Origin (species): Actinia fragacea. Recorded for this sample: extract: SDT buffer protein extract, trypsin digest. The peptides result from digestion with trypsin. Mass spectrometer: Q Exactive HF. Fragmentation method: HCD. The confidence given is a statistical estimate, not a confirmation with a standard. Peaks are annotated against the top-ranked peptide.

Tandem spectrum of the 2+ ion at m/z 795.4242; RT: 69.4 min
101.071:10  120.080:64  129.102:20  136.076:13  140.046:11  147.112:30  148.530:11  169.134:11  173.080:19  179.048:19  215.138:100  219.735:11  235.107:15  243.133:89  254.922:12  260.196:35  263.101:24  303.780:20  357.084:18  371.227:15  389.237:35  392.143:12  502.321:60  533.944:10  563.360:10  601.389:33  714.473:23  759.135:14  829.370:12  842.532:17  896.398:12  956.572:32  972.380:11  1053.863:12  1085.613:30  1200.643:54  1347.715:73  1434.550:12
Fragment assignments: y_1+ +K 147.112 | y_2+ +L 260.196 | y_3+ +E 389.237 | y_4+ +L 502.321 | y_5+ +V 601.389 | y_6+ +L 714.473 | y_7+ +Q 842.532 | y_8+ +N 956.572 | y_9+ +E 1085.613 | y_10+ +D 1200.643 | y_11+ +F 1347.715 | b_2+ +LE 243.133 | y_1-H2O+ 129.102 | y_3-H2O+ 371.227 | a_2+ 215.138 | internal-FD-CO 235.107 | internal-FD 263.101 | internal-EFD 392.143 | imm Q 101.071 | imm F 120.080
Putative peptide: LEFDENQLVLELK
Match confidence: 99%
PTMs: none; Calculated mass: 1588.8348 Da; Backbone bonds with an ion: 11 of 12; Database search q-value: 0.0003; Precursor neutral mass: 1588.834 Da